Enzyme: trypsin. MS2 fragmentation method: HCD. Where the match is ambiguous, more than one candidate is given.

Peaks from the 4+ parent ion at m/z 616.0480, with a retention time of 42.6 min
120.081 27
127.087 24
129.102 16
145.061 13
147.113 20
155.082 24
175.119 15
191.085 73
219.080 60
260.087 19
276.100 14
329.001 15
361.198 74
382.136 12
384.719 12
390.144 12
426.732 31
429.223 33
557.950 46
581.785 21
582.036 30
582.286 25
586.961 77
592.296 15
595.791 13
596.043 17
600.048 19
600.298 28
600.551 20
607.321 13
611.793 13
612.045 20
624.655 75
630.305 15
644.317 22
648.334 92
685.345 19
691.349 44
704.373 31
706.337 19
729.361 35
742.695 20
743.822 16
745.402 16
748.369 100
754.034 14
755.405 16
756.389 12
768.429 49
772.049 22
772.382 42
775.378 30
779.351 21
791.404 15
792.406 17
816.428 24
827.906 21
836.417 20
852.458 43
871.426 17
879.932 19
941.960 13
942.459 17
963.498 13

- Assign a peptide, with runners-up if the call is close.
  * M[Oxidation]AGNEALSPTSPFREGRPGEWR - 0.99

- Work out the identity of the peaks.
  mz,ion
120.081,imm(F)
155.082,b2-CH4SO
175.119,y1
191.085,a2
219.080,b2
276.100,b3
361.198,y2
390.144,b4
429.223,y7 2+
557.950,y14 3+
586.961,y15 3+
600.048,precursor-CH4SO 4+
600.298,precursor-CH4SO 4+ isotope
600.551,precursor-CH4SO 4+ 2nd isotope
611.793,precursor-NH3 4+
612.045,precursor-NH3 4+ isotope
624.655,y16 3+
644.317,y5
648.334,y17 3+
685.345,y11-NH3 2+
691.349,y18 3+
729.361,y19 3+
748.369,y20 3+
772.049,y21 3+
772.382,y21 3+ isotope
827.906,y14-NH3 2+
836.417,y14 2+
871.426,y15-NH3 2+
879.932,y15 2+